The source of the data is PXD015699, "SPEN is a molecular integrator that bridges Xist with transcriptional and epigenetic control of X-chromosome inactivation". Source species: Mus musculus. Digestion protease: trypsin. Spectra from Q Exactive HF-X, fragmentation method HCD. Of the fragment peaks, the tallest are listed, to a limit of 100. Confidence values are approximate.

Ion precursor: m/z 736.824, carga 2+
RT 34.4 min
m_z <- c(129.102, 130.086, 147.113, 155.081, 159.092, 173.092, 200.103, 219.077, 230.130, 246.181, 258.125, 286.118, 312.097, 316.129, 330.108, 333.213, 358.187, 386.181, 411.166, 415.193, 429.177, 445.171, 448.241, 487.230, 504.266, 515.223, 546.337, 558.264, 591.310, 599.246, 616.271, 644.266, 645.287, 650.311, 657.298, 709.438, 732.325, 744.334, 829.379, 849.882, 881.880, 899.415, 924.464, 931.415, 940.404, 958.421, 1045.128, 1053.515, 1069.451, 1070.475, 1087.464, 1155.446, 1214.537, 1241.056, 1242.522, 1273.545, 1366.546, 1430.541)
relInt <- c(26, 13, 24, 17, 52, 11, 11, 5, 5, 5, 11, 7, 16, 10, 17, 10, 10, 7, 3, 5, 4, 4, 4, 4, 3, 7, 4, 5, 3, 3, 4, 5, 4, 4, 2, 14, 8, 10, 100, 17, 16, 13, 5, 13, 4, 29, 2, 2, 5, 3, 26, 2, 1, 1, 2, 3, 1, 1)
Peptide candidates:
  GAAWEEPSSGN(-17.03)GTAR (70%)
  none of these (30%)
Explained peaks: y(9) 829.379, W immonium 159.092, y(10) 958.421, y(11) 1087.464, internal-TA-H2O 155.081, b(3) 200.103, internal-AW 258.125, internal-TA 173.092, a(4) 358.187, internal-WE 316.129, y(8) 732.325, b(5) 515.223, b(4) 386.181, y(6) 558.264, b(6) 644.266, y(11)-H2O 1069.451, internal-AW-CO 230.130, y(9)++ 415.193, a(6) 616.271, y(7) 645.287, y(10)-H2O 940.404, a(5) 487.230, internal-WEE 445.171, y(12) 1273.545